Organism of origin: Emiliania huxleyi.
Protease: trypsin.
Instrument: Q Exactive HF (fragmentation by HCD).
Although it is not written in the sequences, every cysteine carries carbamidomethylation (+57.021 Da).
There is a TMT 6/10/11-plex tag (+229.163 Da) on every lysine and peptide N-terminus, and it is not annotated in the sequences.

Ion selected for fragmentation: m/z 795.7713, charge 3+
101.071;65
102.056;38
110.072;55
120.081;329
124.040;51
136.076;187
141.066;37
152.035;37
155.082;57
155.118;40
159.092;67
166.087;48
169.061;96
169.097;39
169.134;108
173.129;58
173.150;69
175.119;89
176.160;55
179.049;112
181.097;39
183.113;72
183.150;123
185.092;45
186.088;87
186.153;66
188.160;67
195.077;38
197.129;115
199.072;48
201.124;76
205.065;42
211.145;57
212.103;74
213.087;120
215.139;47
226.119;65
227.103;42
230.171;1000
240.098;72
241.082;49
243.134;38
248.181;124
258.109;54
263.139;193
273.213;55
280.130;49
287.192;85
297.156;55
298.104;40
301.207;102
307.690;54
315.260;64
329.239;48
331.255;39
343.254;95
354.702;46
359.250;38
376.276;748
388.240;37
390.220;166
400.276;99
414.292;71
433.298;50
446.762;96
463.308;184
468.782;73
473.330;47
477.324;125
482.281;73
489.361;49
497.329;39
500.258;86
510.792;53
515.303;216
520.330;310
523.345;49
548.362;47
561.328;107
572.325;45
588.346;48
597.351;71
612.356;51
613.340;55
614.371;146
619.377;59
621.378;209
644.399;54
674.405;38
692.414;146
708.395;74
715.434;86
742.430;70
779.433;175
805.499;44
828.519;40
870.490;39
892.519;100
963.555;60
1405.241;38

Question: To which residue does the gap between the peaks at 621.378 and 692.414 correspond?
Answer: A residue mass of 71.037, that of alanine (A), matches the observed gap of 71.036.

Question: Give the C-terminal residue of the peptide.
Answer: It is lysine (K).

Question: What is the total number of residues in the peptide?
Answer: Peptide length = 19 residues.

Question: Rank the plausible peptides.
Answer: LAM(+15.99)FAIAGM(+15.99)VGQELATGSK (99%)

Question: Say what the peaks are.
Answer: 376.28 is y1 | 463.31 is y2 | 520.33 is y3 | 621.38 is y4 | 692.41 is y5 | 805.50 is y6 | 343.25 is b1 | 414.29 is b2 | 561.33 is b3 | 708.40 is b4 | 779.43 is b5 | 892.52 is b6 | 963.56 is b7 | 359.25 is y1-NH3 | 674.41 is y5-H2O | 497.33 is b3-CH4SO | 644.40 is b4-CH4SO | 715.43 is b5-CH4SO | 828.52 is b6-CH4SO | 315.26 is a1 | 101.07 is immonium Q | 102.06 is immonium E | 120.08 is immonium F | 230.17 is tag ion

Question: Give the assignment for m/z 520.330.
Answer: m/z 520.330 is due to y3, that is, the last 3 residues (GSK), charge 1+.

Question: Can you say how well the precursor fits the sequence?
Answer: The error is +3.0 ppm relative to the theoretical m/z of 795.7689.

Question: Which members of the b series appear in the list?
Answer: b1, b2, b3, b4, b5, b6 and b7.